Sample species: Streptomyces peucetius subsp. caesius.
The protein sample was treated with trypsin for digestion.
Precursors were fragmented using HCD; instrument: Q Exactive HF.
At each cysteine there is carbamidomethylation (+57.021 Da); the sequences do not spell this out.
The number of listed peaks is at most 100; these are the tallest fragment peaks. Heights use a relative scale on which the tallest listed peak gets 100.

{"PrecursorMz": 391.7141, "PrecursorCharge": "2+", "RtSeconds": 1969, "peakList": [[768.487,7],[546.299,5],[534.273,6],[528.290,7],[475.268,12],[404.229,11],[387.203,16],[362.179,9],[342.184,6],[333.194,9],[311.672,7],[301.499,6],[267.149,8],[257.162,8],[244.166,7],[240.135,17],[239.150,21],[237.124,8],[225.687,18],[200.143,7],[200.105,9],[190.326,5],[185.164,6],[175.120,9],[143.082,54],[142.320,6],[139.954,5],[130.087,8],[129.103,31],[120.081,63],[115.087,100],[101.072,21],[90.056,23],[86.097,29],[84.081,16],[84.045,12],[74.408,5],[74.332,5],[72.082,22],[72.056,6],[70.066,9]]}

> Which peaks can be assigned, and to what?
84.045 → Imm-Q-NH3
84.081 → Imm-K-NH3
90.056 → y1
101.072 → Imm-Q
115.087 → a2
120.081 → Imm-F
143.082 → b2
200.105 → internal AQ
237.124 → y2
257.162 → internal QK
404.229 → internal QKF
475.268 → internal AQKF
528.290 → b5-H2O
546.299 → b5

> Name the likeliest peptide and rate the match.
AAQKFFA 85%

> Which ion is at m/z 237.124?
The ion y2 gives the peak at m/z 237.124; it corresponds to the last 2 residues (FA), charge 1+.

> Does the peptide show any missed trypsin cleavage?
The count is 1, after K4.